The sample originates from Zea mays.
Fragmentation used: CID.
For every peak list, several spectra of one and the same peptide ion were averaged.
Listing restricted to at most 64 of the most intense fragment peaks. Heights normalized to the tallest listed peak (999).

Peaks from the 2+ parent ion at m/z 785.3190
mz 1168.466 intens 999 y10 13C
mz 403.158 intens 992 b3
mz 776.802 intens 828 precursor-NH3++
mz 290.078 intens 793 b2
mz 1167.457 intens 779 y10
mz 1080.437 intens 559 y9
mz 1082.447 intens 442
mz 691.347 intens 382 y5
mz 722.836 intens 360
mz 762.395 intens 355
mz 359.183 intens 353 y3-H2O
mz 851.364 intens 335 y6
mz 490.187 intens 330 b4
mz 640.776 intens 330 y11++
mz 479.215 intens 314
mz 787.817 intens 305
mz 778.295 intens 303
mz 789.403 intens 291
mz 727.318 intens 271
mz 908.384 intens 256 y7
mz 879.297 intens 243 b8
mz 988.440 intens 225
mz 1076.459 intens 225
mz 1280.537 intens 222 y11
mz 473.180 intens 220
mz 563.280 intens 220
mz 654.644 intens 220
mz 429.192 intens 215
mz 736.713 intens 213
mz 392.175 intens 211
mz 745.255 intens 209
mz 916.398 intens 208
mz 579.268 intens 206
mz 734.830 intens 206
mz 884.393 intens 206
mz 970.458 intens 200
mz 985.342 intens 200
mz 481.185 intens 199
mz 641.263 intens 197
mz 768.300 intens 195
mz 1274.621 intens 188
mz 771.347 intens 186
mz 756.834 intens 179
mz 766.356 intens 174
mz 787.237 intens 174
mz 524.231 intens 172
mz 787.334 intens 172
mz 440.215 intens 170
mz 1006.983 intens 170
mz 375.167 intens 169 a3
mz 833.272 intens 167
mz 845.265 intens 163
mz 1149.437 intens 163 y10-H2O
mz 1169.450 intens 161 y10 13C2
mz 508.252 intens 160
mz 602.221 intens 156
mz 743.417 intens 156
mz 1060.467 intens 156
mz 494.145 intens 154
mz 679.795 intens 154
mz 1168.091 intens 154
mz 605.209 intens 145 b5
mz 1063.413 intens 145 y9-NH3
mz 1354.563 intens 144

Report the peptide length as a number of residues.
The peptide has 13 residues.

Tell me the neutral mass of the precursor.
A neutral mass of 1568.623 Da follows from (m/z − 1.00728) × 2.

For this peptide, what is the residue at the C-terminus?
Lysine, written K.

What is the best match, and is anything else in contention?
C[+57.0215]EISN[+0.9840]GGC[+57.0215]WQETK 99%